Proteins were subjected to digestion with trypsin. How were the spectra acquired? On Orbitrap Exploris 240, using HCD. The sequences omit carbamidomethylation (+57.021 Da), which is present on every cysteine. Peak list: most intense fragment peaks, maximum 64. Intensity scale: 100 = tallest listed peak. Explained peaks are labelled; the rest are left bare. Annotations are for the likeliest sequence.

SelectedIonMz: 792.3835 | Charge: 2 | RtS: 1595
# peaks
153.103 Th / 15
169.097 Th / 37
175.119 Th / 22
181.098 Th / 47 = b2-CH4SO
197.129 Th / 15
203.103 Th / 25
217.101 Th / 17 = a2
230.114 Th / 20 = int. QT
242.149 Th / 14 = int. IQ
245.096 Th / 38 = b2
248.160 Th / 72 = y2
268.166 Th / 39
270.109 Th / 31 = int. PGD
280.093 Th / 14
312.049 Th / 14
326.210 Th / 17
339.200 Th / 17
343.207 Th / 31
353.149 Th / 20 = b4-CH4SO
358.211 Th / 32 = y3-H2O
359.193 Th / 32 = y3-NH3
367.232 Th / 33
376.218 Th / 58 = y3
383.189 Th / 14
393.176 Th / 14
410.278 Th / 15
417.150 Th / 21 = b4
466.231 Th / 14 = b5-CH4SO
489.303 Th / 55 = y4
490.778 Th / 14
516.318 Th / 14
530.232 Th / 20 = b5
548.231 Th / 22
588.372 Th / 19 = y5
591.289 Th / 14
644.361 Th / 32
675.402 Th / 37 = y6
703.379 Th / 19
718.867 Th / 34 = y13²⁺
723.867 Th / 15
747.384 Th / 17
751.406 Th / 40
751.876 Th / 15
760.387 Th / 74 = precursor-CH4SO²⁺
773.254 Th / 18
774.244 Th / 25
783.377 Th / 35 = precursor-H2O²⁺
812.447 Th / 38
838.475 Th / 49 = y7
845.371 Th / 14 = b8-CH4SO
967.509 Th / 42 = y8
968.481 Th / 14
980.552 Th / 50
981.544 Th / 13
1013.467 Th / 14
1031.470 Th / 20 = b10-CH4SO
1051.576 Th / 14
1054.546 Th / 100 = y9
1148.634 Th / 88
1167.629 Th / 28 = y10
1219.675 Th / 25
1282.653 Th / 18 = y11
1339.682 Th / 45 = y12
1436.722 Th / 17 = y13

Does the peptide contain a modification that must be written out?
Yes, report oxidation on M1.

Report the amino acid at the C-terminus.
Lysine, written K.

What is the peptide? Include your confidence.
M(+15.99)PGDLSEYSVIQTK - very strong

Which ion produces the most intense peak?
m/z 1054.546 corresponds to y9, i.e. the last 9 residues (SEYSVIQTK), charge 1+.

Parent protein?
UTP--glucose-1-phosphate uridylyltransferase (galF, P0AAB7), residues 167 to 180.

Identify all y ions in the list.
y2, y3, y4, y5, y6, y7, y8, y9, y10, y11, y12 and y13.

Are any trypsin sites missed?
No site was missed.